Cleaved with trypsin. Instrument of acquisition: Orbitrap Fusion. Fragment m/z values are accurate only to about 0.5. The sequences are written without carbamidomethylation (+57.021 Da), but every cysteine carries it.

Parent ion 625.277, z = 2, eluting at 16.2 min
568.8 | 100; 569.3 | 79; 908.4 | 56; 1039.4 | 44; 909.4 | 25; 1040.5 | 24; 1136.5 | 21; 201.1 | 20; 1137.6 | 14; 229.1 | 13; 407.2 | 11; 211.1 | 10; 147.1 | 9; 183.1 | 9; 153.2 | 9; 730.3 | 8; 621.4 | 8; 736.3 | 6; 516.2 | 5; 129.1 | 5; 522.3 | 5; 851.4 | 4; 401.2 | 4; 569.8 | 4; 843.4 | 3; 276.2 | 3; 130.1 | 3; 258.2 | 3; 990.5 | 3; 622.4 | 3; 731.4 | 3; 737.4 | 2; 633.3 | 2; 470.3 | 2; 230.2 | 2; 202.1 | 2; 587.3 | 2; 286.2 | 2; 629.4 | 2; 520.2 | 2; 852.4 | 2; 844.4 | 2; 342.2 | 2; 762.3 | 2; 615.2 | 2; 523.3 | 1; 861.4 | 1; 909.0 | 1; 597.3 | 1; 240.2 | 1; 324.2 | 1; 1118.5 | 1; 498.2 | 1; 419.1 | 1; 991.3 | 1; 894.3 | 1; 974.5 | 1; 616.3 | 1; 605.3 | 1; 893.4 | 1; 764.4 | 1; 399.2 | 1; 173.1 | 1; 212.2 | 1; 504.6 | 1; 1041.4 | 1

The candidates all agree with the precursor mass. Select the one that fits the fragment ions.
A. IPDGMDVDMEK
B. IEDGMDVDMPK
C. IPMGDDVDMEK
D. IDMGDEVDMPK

C, peptide IPMGDDVDMEK. The number of matched b and y ions is 14 for A, 4 for B, 18 for C and 4 for D.

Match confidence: 0.99
Ion assignments: 129.1 = y(1)-H2O, 147.1 = y(1), 183.1 = a(2), 211.1 = b(2), 258.2 = y(2)-H2O, 276.2 = y(2), 407.2 = y(3), 522.3 = y(4), 523.3 = y(4) M+1, 568.8 = y(10)++, 621.4 = y(5), 622.4 = y(5) M+1, 736.3 = y(6), 737.4 = y(6) M+1, 843.4 = b(8), 844.4 = b(8) M+1, 851.4 = y(7), 852.4 = y(7) M+1, 908.4 = y(8), 1039.4 = y(9), 1040.5 = y(9) M+1, 1136.5 = y(10), 1137.6 = y(10) M+1